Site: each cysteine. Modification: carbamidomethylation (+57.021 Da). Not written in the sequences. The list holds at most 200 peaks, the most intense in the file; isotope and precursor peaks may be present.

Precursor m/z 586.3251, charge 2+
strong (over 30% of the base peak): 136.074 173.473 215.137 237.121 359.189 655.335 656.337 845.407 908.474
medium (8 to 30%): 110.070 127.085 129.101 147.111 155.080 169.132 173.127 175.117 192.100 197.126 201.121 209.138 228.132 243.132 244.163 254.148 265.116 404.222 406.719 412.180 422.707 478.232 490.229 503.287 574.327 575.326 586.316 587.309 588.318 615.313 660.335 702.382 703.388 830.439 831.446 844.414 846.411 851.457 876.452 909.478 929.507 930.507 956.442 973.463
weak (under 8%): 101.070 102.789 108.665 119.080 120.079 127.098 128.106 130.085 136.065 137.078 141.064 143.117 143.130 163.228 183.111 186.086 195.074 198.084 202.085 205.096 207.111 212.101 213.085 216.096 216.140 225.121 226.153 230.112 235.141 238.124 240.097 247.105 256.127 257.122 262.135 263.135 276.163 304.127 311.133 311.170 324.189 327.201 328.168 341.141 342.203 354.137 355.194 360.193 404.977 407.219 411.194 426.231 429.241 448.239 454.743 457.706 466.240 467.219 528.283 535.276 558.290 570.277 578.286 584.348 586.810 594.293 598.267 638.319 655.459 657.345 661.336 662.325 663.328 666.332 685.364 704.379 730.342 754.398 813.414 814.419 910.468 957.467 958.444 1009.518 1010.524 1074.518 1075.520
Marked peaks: 175.12 [y1]; 276.16 [y2]; 404.22 [y3]; 503.29 [y4]; 574.33 [y5]; 702.38 [y6]; 830.44 [y7]; 929.51 [y8]; 243.13 [b2]; 342.20 [b3]; 813.41 [y7-NH3]; 406.72 [y7-H2O^2]; 225.12 [b2-H2O]; 324.19 [b3-H2O]; 215.14 [a2]; 586.32 [precursor^2]; 101.07 [immonium Q]; 216.14 [a2+i]; 407.22 [y7-H2O^2+i]; 575.33 [y5+i]; 703.39 [y6+i]; 814.42 [y7-NH3+i]; 831.45 [y7+i]; 930.51 [y8+i]
Potential peptides: {"EIVQQAVQTR": "99%"}
Molecular formula: C49H86N16O17; Error: -0.0 ppm; Cleavages seen: 8 of 9; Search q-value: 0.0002; Taxon: Labeo rohita; Measured neutral mass: 1170.636 Da; Order not fixed by the main ion series: E1-I2
Probably co-isolated: YTGPVPENAPK/2 at m/z 586.80, with 147.11 [y1]; 244.16 [y2]; 265.12 [b2]; 429.24 [y4]; 655.34 [y6]; 754.40 [y7]; 851.46 [y8]; 908.47 [y9]; 1009.52 [y10]

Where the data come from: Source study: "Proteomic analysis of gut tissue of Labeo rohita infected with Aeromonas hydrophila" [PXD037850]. Sampled organism(s): Labeo rohita. Recorded for this sample: material: intestine tissue; treatment: vehicle (PBS injection); time: 48 hours post infection. Peptides were produced with trypsin as the protease. Tandem mass spectra were obtained on Orbitrap Fusion by means of HCD fragmentation.